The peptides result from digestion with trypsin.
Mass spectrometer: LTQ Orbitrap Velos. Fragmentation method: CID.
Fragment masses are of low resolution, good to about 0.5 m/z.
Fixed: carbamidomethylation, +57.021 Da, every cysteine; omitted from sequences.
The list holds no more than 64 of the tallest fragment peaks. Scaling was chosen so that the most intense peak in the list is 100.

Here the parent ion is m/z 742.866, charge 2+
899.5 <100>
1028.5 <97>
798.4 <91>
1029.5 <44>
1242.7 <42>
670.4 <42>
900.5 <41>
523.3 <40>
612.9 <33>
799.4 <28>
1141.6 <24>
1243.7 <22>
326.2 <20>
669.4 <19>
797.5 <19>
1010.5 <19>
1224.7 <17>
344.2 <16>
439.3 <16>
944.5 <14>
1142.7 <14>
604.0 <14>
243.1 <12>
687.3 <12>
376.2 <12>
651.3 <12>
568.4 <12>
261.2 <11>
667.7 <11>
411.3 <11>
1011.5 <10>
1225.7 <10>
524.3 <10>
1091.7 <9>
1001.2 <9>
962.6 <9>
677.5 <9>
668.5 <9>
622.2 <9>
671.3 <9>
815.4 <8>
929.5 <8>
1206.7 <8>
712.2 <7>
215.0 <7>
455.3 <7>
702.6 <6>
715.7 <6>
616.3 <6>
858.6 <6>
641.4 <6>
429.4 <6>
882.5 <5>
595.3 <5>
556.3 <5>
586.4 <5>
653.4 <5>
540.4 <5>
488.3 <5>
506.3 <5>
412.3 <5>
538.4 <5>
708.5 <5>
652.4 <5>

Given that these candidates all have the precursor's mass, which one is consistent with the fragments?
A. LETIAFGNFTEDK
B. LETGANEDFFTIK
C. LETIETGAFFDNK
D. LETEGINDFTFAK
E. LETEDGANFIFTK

Selected: C, LETIETGAFFDNK. The b and y ion matches total 6 for A, 9 for B, 17 for C, 7 for D and 6 for E.

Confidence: 99%
Fragment matches:
a2	215.0
b2	243.1
y2	261.2
b3-H2O	326.2
b3	344.2
y3	376.2
a4	429.4
b4-H2O	439.3
y4-NH3	506.3
y4	523.3
y4 isotope	524.3
b5-H2O	568.4
b5	586.4
y11++	622.2
y5-NH3	653.4
b6-H2O	669.4
y5	670.4
y5 isotope	671.3
y12-H2O++	677.5
b6	687.3
b8-H2O	797.5
y7	798.4
y7 isotope	799.4
b8	815.4
y8-NH3	882.5
y8	899.5
y8 isotope	900.5
b9-H2O	944.5
b9	962.6
y9-H2O	1010.5
y9	1028.5
y9 isotope	1029.5
y10	1141.6
y10 isotope	1142.7
b11-H2O	1206.7
b11	1224.7
b11 isotope	1225.7
y11	1242.7
y11 isotope	1243.7